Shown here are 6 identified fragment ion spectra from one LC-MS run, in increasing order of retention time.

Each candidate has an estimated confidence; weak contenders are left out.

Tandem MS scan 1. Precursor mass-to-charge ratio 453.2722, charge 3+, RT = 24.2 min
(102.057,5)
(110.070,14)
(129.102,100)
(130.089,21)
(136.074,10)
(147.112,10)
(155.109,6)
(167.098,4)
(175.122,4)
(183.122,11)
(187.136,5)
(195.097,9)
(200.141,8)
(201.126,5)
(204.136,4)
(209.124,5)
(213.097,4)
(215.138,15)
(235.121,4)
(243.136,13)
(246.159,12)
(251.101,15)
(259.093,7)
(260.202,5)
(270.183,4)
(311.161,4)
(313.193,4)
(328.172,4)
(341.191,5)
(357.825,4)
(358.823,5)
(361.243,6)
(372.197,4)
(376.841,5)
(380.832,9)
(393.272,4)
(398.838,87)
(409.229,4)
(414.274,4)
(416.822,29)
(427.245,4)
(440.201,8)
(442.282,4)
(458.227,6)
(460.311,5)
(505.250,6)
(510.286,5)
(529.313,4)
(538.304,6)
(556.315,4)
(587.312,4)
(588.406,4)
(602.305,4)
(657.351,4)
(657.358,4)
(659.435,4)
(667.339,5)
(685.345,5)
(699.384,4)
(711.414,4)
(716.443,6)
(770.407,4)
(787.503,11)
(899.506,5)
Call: AKLEEAGAKVTLK, fairly high, 90%
Precursor mass error: -2.1 ppm
Fragment annotation:
(102.057,5) "none"
(110.070,14) "none"
(129.102,100) "y1-18"
(130.089,21) "y1-17"
(136.074,10) "none"
(147.112,10) "y1"
(155.109,6) "none"
(167.098,4) "none"
(175.122,4) "none"
(183.122,11) "none"
(187.136,5) "none"
(195.097,9) "none"
(200.141,8) "b2"
(201.126,5) "none"
(204.136,4) "none"
(209.124,5) "none"
(213.097,4) "none"
(215.138,15) "none"
(235.121,4) "none"
(243.136,13) "none"
(246.159,12) "none"
(251.101,15) "none"
(259.093,7) "none"
(260.202,5) "y2"
(270.183,4) "none"
(311.161,4) "none"
(313.193,4) "none"
(328.172,4) "none"
(341.191,5) "none"
(357.825,4) "none"
(358.823,5) "none"
(361.243,6) "y3"
(372.197,4) "none"
(376.841,5) "none"
(380.832,9) "none"
(393.272,4) "none"
(398.838,87) "none"
(409.229,4) "none"
(414.274,4) "none"
(416.822,29) "none"
(427.245,4) "none"
(440.201,8) "none"
(442.282,4) "none"
(458.227,6) "none"
(460.311,5) "y4"
(505.250,6) "none"
(510.286,5) "none"
(529.313,4) "none"
(538.304,6) "none"
(556.315,4) "none"
(587.312,4) "none"
(588.406,4) "y5"
(602.305,4) "none"
(657.351,4) "none"
(657.358,4) "none"
(659.435,4) "y6"
(667.339,5) "none"
(685.345,5) "none"
(699.384,4) "none"
(711.414,4) "none"
(716.443,6) "none"
(770.407,4) "b8"
(787.503,11) "y8"
(899.506,5) "y9-17"

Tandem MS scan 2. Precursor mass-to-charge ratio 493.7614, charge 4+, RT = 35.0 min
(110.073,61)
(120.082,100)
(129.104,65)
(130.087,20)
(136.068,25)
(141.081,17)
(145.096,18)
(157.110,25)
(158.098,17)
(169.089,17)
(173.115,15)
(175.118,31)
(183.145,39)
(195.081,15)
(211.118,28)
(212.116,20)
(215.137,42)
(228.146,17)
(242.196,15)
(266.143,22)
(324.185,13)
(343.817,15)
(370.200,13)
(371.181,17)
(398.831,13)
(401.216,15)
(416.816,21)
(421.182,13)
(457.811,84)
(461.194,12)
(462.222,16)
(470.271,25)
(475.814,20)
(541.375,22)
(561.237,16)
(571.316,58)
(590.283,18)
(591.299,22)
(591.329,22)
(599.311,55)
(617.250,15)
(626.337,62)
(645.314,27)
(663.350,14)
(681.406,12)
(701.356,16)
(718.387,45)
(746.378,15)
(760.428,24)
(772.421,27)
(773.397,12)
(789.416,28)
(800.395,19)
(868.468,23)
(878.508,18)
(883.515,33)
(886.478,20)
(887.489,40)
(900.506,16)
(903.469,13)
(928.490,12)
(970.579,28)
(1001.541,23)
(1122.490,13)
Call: ARIEEFNALAGHEHIHK, fairly high, 90%
Precursor mass error: +4.6 ppm
Fragment annotation:
(110.073,61) "imm(H)"
(120.082,100) "imm(F)"
(129.104,65) "none"
(130.087,20) "y1-17"
(136.068,25) "none"
(141.081,17) "none"
(145.096,18) "none"
(157.110,25) "none"
(158.098,17) "none"
(169.089,17) "none"
(173.115,15) "none"
(175.118,31) "none"
(183.145,39) "none"
(195.081,15) "none"
(211.118,28) "b2-17"
(212.116,20) "none"
(215.137,42) "none"
(228.146,17) "b2"
(242.196,15) "none"
(266.143,22) "none"
(324.185,13) "none"
(343.817,15) "none"
(370.200,13) "none"
(371.181,17) "none"
(398.831,13) "none"
(401.216,15) "none"
(416.816,21) "none"
(421.182,13) "none"
(457.811,84) "none"
(461.194,12) "none"
(462.222,16) "none"
(470.271,25) "b4"
(475.814,20) "none"
(541.375,22) "none"
(561.237,16) "none"
(571.316,58) "a5"
(590.283,18) "none"
(591.299,22) "none"
(591.329,22) "none"
(599.311,55) "b5"
(617.250,15) "none"
(626.337,62) "none"
(645.314,27) "none"
(663.350,14) "y5"
(681.406,12) "none"
(701.356,16) "none"
(718.387,45) "a6"
(746.378,15) "b6"
(760.428,24) "none"
(772.421,27) "none"
(773.397,12) "none"
(789.416,28) "none"
(800.395,19) "none"
(868.468,23) "none"
(878.508,18) "none"
(883.515,33) "none"
(886.478,20) "none"
(887.489,40) "none"
(900.506,16) "none"
(903.469,13) "none"
(928.490,12) "y8"
(970.579,28) "none"
(1001.541,23) "none"
(1122.490,13) "none"

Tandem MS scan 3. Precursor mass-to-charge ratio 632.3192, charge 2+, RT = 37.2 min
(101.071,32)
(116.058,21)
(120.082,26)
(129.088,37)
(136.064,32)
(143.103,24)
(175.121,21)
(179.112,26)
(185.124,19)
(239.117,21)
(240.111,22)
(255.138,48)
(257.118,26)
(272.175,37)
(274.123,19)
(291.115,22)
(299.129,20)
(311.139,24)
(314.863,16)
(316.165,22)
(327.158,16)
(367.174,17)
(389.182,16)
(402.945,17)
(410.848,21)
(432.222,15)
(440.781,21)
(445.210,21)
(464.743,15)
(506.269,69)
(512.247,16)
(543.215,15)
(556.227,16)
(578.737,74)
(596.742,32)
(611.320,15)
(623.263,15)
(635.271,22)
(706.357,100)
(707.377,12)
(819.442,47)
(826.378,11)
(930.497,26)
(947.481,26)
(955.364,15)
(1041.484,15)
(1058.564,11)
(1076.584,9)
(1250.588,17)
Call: TSQQIAESFPR, high, 99%
Precursor mass error: -1.3 ppm
Fragment annotation:
(101.071,32) "imm(Q)"
(116.058,21) "none"
(120.082,26) "imm(F)"
(129.088,37) "none"
(136.064,32) "none"
(143.103,24) "none"
(175.121,21) "y1"
(179.112,26) "none"
(185.124,19) "none"
(239.117,21) "none"
(240.111,22) "none"
(255.138,48) "none"
(257.118,26) "none"
(272.175,37) "y2"
(274.123,19) "none"
(291.115,22) "none"
(299.129,20) "b3-18"
(311.139,24) "none"
(314.863,16) "none"
(316.165,22) "none"
(327.158,16) "none"
(367.174,17) "none"
(389.182,16) "none"
(402.945,17) "none"
(410.848,21) "none"
(432.222,15) "none"
(440.781,21) "none"
(445.210,21) "b4"
(464.743,15) "none"
(506.269,69) "y4"
(512.247,16) "none"
(543.215,15) "none"
(556.227,16) "none"
(578.737,74) "none"
(596.742,32) "none"
(611.320,15) "b6-18"
(623.263,15) "none"
(635.271,22) "none"
(706.357,100) "y6"
(707.377,12) "none"
(819.442,47) "y7"
(826.378,11) "none"
(930.497,26) "none"
(947.481,26) "y8"
(955.364,15) "none"
(1041.484,15) "none"
(1058.564,11) "none"
(1076.584,9) "none"
(1250.588,17) "none"

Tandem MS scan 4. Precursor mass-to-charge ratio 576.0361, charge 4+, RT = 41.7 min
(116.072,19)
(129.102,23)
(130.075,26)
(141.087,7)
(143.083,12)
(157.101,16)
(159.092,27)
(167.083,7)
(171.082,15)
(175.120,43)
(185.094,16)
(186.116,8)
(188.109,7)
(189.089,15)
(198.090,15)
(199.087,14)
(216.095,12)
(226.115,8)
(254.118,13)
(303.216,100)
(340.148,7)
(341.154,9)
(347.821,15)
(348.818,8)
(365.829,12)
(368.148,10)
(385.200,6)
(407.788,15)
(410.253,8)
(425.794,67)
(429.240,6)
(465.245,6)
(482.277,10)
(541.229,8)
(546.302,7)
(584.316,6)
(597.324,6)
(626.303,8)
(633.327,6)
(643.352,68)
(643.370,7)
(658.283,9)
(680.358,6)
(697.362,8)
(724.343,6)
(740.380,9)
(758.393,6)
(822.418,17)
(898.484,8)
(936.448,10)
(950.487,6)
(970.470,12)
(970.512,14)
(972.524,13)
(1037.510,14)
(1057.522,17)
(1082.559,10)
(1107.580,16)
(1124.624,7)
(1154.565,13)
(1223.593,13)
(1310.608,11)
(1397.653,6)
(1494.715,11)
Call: STNTTPSSWTNPLRDPQDKR, fairly high, 90%
Precursor mass error: +0.3 ppm
Fragment annotation:
(116.072,19) "none"
(129.102,23) "none"
(130.075,26) "none"
(141.087,7) "none"
(143.083,12) "none"
(157.101,16) "none"
(159.092,27) "imm(W)"
(167.083,7) "none"
(171.082,15) "none"
(175.120,43) "y1"
(185.094,16) "none"
(186.116,8) "none"
(188.109,7) "none"
(189.089,15) "b2"
(198.090,15) "none"
(199.087,14) "none"
(216.095,12) "none"
(226.115,8) "none"
(254.118,13) "none"
(303.216,100) "y2"
(340.148,7) "none"
(341.154,9) "none"
(347.821,15) "none"
(348.818,8) "none"
(365.829,12) "none"
(368.148,10) "none"
(385.200,6) "none"
(407.788,15) "none"
(410.253,8) "none"
(425.794,67) "none"
(429.240,6) "none"
(465.245,6) "none"
(482.277,10) "int. PLRD"
(541.229,8) "none"
(546.302,7) "y4"
(584.316,6) "none"
(597.324,6) "none"
(626.303,8) "none"
(633.327,6) "y16^3"
(643.352,68) "y5"
(643.370,7) "none"
(658.283,9) "none"
(680.358,6) "none"
(697.362,8) "none"
(724.343,6) "none"
(740.380,9) "y6-18"
(758.393,6) "y6"
(822.418,17) "none"
(898.484,8) "none"
(936.448,10) "none"
(950.487,6) "none"
(970.470,12) "none"
(970.512,14) "none"
(972.524,13) "none"
(1037.510,14) "none"
(1057.522,17) "none"
(1082.559,10) "none"
(1107.580,16) "none"
(1124.624,7) "y9"
(1154.565,13) "none"
(1223.593,13) "none"
(1310.608,11) "none"
(1397.653,6) "none"
(1494.715,11) "none"

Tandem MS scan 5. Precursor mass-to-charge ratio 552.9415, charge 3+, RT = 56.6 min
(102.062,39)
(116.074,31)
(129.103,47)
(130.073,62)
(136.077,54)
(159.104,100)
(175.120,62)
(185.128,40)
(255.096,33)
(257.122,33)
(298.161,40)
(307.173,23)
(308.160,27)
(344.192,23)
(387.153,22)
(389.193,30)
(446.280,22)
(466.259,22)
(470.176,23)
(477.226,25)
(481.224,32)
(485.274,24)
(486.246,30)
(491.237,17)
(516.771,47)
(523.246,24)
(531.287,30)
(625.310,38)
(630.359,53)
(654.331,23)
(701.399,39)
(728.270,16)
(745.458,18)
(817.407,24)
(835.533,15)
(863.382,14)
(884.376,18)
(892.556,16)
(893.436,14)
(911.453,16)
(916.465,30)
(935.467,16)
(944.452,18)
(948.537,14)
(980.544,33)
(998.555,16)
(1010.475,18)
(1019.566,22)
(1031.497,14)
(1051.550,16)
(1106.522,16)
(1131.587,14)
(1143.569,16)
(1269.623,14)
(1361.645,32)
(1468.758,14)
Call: AEGQQGAAGWAVENLR, fairly high, 90%
Precursor mass error: +0.7 ppm
Fragment annotation:
(102.062,39) "none"
(116.074,31) "none"
(129.103,47) "none"
(130.073,62) "none"
(136.077,54) "none"
(159.104,100) "none"
(175.120,62) "y1"
(185.128,40) "none"
(255.096,33) "none"
(257.122,33) "none"
(298.161,40) "none"
(307.173,23) "y5-17^2"
(308.160,27) "none"
(344.192,23) "none"
(387.153,22) "none"
(389.193,30) "none"
(446.280,22) "none"
(466.259,22) "none"
(470.176,23) "none"
(477.226,25) "none"
(481.224,32) "none"
(485.274,24) "none"
(486.246,30) "y14^3"
(491.237,17) "none"
(516.771,47) "none"
(523.246,24) "none"
(531.287,30) "y4"
(625.310,38) "none"
(630.359,53) "y5"
(654.331,23) "none"
(701.399,39) "y6"
(728.270,16) "none"
(745.458,18) "none"
(817.407,24) "none"
(835.533,15) "none"
(863.382,14) "none"
(884.376,18) "none"
(892.556,16) "none"
(893.436,14) "none"
(911.453,16) "none"
(916.465,30) "none"
(935.467,16) "none"
(944.452,18) "none"
(948.537,14) "none"
(980.544,33) "none"
(998.555,16) "none"
(1010.475,18) "none"
(1019.566,22) "none"
(1031.497,14) "none"
(1051.550,16) "none"
(1106.522,16) "none"
(1131.587,14) "none"
(1143.569,16) "none"
(1269.623,14) "none"
(1361.645,32) "none"
(1468.758,14) "none"

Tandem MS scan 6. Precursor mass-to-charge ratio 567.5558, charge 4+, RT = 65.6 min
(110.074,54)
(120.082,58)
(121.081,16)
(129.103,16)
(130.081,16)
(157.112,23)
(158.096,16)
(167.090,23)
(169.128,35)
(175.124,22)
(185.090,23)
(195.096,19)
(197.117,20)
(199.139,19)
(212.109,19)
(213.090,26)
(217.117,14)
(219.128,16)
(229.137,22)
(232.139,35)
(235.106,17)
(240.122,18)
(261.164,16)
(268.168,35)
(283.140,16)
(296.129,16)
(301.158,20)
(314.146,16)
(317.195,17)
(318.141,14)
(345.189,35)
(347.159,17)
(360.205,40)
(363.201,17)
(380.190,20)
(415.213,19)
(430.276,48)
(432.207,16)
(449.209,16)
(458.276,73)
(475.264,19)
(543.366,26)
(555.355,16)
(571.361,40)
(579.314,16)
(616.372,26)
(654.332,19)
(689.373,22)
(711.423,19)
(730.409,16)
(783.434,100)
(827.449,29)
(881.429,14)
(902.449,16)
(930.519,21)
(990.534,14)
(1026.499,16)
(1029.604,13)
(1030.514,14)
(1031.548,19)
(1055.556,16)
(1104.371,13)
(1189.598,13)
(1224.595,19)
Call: RSTILPDFIGHTFAVHDGRK, fairly high, 90%
Precursor mass error: -1.3 ppm
Fragment annotation:
(110.074,54) "imm(H)"
(120.082,58) "imm(F)"
(121.081,16) "none"
(129.103,16) "y1-18"
(130.081,16) "none"
(157.112,23) "none"
(158.096,16) "none"
(167.090,23) "none"
(169.128,35) "none"
(175.124,22) "none"
(185.090,23) "none"
(195.096,19) "none"
(197.117,20) "none"
(199.139,19) "none"
(212.109,19) "none"
(213.090,26) "none"
(217.117,14) "none"
(219.128,16) "none"
(229.137,22) "none"
(232.139,35) "none"
(235.106,17) "none"
(240.122,18) "none"
(261.164,16) "none"
(268.168,35) "none"
(283.140,16) "none"
(296.129,16) "none"
(301.158,20) "none"
(314.146,16) "none"
(317.195,17) "a3"
(318.141,14) "none"
(345.189,35) "b3"
(347.159,17) "none"
(360.205,40) "none"
(363.201,17) "none"
(380.190,20) "none"
(415.213,19) "none"
(430.276,48) "none"
(432.207,16) "none"
(449.209,16) "none"
(458.276,73) "b4"
(475.264,19) "y4"
(543.366,26) "a5"
(555.355,16) "none"
(571.361,40) "b5"
(579.314,16) "none"
(616.372,26) "none"
(654.332,19) "none"
(689.373,22) "none"
(711.423,19) "none"
(730.409,16) "none"
(783.434,100) "b7"
(827.449,29) "none"
(881.429,14) "none"
(902.449,16) "none"
(930.519,21) "b8"
(990.534,14) "none"
(1026.499,16) "none"
(1029.604,13) "none"
(1030.514,14) "none"
(1031.548,19) "none"
(1055.556,16) "none"
(1104.371,13) "none"
(1189.598,13) "none"
(1224.595,19) "none"

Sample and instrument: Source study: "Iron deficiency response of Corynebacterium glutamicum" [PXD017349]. Source species: Corynebacterium glutamicum ATCC 13032. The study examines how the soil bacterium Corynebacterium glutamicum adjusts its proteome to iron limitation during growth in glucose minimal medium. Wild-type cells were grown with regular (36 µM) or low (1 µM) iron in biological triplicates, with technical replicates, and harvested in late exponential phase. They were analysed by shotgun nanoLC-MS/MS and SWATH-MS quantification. Sample conditions: strain: ATCC 13032; genotype: wild type; material: cells; medium: glucose minimal medium; time: late exponential phase; treatment: regular iron; dose: 36 µM iron. The peptides result from digestion with trypsin. Note that the instrument was TripleTOF 6600.